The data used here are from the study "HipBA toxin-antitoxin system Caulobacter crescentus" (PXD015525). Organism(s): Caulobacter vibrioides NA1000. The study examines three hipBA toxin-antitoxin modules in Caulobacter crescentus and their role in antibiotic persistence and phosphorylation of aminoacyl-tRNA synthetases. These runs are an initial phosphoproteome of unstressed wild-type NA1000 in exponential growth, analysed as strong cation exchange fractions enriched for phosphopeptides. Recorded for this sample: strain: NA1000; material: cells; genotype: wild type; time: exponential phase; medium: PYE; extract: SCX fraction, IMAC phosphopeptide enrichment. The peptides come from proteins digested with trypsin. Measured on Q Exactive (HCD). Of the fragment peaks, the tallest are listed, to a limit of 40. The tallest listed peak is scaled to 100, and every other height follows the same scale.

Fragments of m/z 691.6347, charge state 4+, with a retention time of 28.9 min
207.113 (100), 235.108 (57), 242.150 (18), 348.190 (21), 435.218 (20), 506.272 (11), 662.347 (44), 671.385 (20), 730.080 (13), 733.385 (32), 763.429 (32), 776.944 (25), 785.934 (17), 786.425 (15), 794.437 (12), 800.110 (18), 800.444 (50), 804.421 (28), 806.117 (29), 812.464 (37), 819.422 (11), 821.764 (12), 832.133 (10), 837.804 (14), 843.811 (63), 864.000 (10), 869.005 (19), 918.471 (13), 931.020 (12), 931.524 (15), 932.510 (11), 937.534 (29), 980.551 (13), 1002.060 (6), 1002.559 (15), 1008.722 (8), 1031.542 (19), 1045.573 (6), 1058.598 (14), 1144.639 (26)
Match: AYLQTALEHLAPRPVSLVAAGGLSGSGK (confident, 99%)
Formula: C123H203N35O37
Bonds covered: 15 of 27
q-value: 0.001
Protein's organism: Caulobacter vibrioides
Annotation:
207.113 100 a2
235.108 57 b2
242.150 18 int. LQ
348.190 21 b3
435.218 20 y5
506.272 11 n/a
662.347 44 y8
671.385 20 n/a
730.080 13 n/a
733.385 32 y9
763.429 32 y24+++
776.944 25 y17++
785.934 17 n/a
786.425 15 n/a
794.437 12 n/a
800.110 18 n/a
800.444 50 n/a
804.421 28 y10
806.117 29 b24+++
812.464 37 y18++
819.422 11 n/a
821.764 12 n/a
832.133 10 n/a
837.804 14 n/a
843.811 63 y26+++
864.000 10 n/a
869.005 19 y19++
918.471 13 n/a
931.020 12 b17++
931.524 15 b17++ iso1
932.510 11 n/a
937.534 29 y20++
980.551 13 b18++
1002.060 6 y21++
1002.559 15 n/a
1008.722 8 n/a
1031.542 19 n/a
1045.573 6 n/a
1058.598 14 y22++
1144.639 26 y24++